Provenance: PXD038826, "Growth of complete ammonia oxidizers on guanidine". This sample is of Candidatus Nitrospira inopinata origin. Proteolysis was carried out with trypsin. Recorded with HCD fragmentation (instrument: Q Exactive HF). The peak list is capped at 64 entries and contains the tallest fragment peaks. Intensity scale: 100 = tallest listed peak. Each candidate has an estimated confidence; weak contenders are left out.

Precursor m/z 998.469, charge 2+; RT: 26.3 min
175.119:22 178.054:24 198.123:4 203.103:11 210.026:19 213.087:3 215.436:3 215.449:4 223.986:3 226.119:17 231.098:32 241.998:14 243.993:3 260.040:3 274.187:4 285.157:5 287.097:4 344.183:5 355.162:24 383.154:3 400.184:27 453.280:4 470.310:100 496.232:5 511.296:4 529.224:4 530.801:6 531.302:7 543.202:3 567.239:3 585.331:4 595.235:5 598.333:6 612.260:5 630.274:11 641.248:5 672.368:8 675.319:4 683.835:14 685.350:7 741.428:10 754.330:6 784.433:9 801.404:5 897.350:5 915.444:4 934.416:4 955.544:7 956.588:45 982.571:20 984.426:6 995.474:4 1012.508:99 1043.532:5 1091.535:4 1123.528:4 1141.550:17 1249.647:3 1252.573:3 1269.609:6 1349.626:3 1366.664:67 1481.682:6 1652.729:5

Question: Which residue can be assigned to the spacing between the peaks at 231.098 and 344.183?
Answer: The gap comes to 113.085. The residue that fits is leucine or isoleucine (L/I), residue mass 113.084.

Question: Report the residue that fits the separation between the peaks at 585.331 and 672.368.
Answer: The residue matching the gap of 87.037 is serine (S), residue mass 87.032.

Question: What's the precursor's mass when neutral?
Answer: 1994.923 Da, found by subtracting 1.00728 from the m/z and multiplying the difference by 2.

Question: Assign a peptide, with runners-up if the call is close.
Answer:
1) TELGNDPQEPNESDPVVR: very high

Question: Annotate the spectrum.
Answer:
| m/z | ion |
|---|---|
| 470.310 | y4 |
| 1012.508 | y9 |
| 1366.664 | y12 |
| 231.098 | b2 |
| 400.184 | internal LGND |
| 355.162 | internal PQE |
| 175.119 | y1 |
| 1141.550 | y10 |
| 226.119 | internal PQ |
| 683.835 | y12^2+ |
| 630.274 | b6 |
| 203.103 | a2 |
| 672.368 | y6 |
| 1481.682 | y13 |
| 984.426 | b9 |
| 1269.609 | y11 |
| 344.183 | b3 |
| 285.157 | internal LGN |
| 612.260 | b6-18 |
| 801.404 | y7 |
| 675.319 | y12-17^2+ |
| 453.280 | y4-17 |
| 585.331 | y5 |
| 274.187 | y2 |
| 198.123 | internal PQ-28 |
| 995.474 | y9-17 |
| 1123.528 | y10-18 |
| 287.097 | internal GND |
| 915.444 | y8 |
| 1349.626 | y12-17 |
| 213.087 | b2-18 |
| 543.202 | internal PNESD |
| 1252.573 | y11-17 |

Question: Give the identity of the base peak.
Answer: Ion y4 is the peak at m/z 470.310: the last 4 residues (PVVR), charge 1+.

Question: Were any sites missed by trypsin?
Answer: There are none.

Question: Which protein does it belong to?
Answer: Cation efflux system protein CzcA (czcA, A0A0S4KXM7), residues 612 to 629.